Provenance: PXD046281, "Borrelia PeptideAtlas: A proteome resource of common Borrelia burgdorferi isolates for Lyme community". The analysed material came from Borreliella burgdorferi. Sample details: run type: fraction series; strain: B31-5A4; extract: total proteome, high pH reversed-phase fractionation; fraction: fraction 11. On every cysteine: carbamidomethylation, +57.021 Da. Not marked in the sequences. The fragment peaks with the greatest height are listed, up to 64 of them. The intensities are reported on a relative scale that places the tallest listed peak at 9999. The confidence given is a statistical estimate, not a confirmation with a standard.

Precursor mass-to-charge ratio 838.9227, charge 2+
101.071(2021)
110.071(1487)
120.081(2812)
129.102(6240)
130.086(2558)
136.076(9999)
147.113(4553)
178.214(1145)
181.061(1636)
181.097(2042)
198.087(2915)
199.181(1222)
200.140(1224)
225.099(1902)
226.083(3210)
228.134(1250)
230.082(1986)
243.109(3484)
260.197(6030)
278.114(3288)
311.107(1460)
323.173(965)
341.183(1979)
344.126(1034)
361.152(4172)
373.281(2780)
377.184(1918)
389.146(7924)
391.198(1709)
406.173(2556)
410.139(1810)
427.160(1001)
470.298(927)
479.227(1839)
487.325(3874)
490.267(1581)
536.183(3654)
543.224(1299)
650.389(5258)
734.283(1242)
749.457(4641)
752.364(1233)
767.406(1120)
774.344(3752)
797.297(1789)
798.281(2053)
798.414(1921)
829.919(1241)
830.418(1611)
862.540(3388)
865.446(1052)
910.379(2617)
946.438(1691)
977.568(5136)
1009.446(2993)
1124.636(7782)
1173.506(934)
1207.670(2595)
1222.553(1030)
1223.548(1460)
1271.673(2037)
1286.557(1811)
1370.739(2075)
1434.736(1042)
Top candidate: QNYM[Oxidation]FDIVYNILK
Match probability: 0.99
Precursor mass error: +1.7 ppm
Neutral mass: 1675.831 Da
Fragment matches: a1 at 101.071 | immonium F at 120.081 | y1-H2O at 129.102 | y1-NH3 at 130.086 | immonium Y at 136.076 | y1 at 147.113 | int. NI-CO at 200.140 | b2-H2O at 225.099 | b2-NH3 at 226.083 | int. NI at 228.134 | b2 at 243.109 | y2 at 260.197 | int. NY at 278.114 | int. YM[Oxidation] at 311.107 | y3 at 373.281 | int. VYN at 377.184 | b3-NH3 at 389.146 | int. YNI at 391.198 | b3 at 406.173 | int. M[Oxidation]FD at 410.139 | y4-NH3 at 470.298 | y4 at 487.325 | int. IVYN at 490.267 | b4-NH3 at 536.183 | y5 at 650.389 | y6 at 749.457 | b6-H2O at 797.297 | b6-NH3 at 798.281 | p-H2O(2+) at 829.919 | p-H2O(2+) 13C at 830.418 | y7 at 862.540 | b7-H2O at 910.379 | y8 at 977.568 | b8-H2O at 1009.446 | y9 at 1124.636 | y10-CH4SO at 1207.670 | y10 at 1271.673 | b10-H2O at 1286.557 | y11-CH4SO at 1370.739 | y11 at 1434.736